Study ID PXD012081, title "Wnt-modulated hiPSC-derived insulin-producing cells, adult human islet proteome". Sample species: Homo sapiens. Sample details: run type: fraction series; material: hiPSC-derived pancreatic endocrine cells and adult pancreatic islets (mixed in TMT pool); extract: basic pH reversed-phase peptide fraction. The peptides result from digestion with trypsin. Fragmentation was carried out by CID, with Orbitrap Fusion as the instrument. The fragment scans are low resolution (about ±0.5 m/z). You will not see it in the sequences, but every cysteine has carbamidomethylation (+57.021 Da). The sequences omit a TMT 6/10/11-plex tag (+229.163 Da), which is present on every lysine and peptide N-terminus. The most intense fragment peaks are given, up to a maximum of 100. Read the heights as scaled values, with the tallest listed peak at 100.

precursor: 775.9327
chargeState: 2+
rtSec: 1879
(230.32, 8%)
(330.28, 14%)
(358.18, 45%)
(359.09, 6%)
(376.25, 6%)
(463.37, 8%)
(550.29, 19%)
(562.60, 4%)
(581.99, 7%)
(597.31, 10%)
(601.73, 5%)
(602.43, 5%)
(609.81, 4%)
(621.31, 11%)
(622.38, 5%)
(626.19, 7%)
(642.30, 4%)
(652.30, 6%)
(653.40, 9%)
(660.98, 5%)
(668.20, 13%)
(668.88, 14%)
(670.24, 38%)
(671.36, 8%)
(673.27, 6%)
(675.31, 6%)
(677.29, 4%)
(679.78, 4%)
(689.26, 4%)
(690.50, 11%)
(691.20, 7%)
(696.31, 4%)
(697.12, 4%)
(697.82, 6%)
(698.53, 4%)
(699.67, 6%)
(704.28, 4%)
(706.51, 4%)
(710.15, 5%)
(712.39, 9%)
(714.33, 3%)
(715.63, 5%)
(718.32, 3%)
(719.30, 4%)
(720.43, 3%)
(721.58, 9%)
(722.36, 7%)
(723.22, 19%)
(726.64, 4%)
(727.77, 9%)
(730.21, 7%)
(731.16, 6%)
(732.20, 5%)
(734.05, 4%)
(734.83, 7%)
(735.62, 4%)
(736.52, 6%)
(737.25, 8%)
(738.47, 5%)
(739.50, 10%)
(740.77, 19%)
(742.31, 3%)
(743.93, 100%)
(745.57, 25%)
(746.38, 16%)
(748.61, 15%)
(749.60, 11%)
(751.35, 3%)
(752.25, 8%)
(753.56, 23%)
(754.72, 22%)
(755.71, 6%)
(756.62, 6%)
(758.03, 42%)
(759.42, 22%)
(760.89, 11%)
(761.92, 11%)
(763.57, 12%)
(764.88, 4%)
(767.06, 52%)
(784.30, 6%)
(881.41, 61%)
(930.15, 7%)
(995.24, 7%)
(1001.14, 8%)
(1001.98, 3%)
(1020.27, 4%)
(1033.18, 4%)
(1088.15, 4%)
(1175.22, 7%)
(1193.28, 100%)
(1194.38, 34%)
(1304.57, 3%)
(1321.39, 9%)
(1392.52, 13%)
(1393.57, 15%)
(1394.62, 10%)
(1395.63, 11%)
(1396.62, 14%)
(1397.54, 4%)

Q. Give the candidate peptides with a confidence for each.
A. QPTNPYASSK
Conf.: 0.99
Also possible: none

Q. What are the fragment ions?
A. y1 = 376.25, y3 = 550.29, y4 = 621.31, y5 = 784.30, y6 = 881.41, y9 2+ = 597.31, b1 = 358.18, b4 = 670.24, b4-H2O = 652.30, b4-NH3 = 653.40, a1 = 330.28, a4 = 642.30, precursor-H2O 2+ = 767.06, y4 isotope = 622.38, b4 isotope = 671.36

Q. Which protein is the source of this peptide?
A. dTDP-D-glucose 4,6-dehydratase (TGDS, O95455), residues 161 to 170.

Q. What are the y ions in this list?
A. y1, y3, y4, y5, y6 and y9.

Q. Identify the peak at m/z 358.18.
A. The peak at m/z 358.18 is the ion b1, which here means the first residue (Q), charge 1+.

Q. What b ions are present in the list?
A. b1 and b4.